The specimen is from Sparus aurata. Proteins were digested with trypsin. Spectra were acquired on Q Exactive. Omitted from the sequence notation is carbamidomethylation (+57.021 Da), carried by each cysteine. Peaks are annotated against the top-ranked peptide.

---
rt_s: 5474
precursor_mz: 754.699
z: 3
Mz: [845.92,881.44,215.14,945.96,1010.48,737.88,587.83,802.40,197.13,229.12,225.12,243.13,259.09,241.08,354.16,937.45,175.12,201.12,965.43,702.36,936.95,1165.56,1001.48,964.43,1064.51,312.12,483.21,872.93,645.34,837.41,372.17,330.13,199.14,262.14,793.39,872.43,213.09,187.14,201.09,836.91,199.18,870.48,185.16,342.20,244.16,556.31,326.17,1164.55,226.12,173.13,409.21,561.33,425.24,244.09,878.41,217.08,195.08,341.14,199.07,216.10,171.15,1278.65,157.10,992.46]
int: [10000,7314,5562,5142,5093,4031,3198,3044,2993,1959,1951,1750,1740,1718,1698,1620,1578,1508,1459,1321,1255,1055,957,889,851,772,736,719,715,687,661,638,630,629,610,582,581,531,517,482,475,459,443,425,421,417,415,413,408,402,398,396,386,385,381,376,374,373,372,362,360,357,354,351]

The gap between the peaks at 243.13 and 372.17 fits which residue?
Difference 129.04, in line with glutamate (E) (residue mass 129.04).

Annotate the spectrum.
- y1 +R, 175.12
- y5, 561.33
- y10^2+, 587.83
- y11^2+ +D, 645.34
- y12^2+ +N, 702.36
- y13^2+ +A, 737.88
- y14^2+ +E, 802.40
- y15^2+ +S, 845.92
- y16^2+ +A, 881.44
- y17^2+ +E, 945.96
- y18^2+ +E, 1010.48
- b2 +EL, 243.13
- b3 +E, 372.17
- y14-H2O^2+, 793.39
- y15-H2O^2+, 836.91
- y15-NH3^2+, 837.41
- y16-H2O^2+, 872.43
- y17-H2O^2+, 936.95
- y17-NH3^2+, 937.45
- y18-H2O^2+, 1001.48
- b2-H2O, 225.12
- b3-H2O, 354.16
- b4-H2O, 483.21
- a2, 215.14
- int. SL-CO, 173.13
- int. SE-H2O, 199.07
- int. EA, 201.09
- int. SL, 201.12
- int. SE, 217.08
- int. EV, 229.12
- int. EE-H2O, 241.08
- int. EE, 259.09
- int. EEA-H2O, 312.12
- int. EEA, 330.13
- y16-H2O^2+ isotope, 872.93

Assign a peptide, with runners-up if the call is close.
ELEEASEANDTLNREVSSLR, probability 0.99

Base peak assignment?
m/z 845.92 is labelled y15^2+, which refers to the last 15 residues (SEANDTLNREVSSLR), charge 2+.

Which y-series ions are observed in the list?
y1, y5, y10, y11, y12, y13, y14, y15, y16, y17 and y18.